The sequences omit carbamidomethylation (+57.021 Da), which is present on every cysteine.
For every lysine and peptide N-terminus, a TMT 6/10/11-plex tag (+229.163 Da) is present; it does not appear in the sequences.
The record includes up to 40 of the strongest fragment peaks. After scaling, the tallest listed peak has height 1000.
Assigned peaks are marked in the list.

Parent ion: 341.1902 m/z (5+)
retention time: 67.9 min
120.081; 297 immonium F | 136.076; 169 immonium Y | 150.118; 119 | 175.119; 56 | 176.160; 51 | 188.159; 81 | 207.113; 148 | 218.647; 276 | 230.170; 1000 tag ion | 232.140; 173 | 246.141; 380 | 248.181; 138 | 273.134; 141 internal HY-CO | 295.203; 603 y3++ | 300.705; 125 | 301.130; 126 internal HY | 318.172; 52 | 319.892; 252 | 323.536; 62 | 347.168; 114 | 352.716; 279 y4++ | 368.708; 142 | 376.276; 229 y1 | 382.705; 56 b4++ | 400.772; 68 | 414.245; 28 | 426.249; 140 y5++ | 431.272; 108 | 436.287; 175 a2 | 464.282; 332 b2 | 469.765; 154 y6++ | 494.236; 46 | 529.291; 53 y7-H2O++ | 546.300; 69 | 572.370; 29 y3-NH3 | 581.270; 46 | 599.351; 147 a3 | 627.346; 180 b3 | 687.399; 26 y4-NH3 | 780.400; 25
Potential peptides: {"PHYHSFDGRK": "99%"}
Modifications: only the fixed ones | Calculated monoisotopic mass: 1700.9153 Da | Intensity explained: 62% | Bonds covered: 7 of 9 | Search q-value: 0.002 | From protein: IgGFc-binding protein (FCGBP, Q9Y6R7) | Organism: Homo sapiens | Order not fixed by the main ion series: P1-H2, G8-R9

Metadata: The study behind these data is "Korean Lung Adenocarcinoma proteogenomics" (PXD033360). Species of origin: Homo sapiens. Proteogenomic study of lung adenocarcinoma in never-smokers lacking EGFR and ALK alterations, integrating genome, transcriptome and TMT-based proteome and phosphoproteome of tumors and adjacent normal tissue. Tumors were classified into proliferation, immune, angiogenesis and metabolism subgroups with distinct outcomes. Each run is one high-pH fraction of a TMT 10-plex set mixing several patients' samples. Cleaved with trypsin. Instrument used: Q Exactive. Fragmentation used: HCD.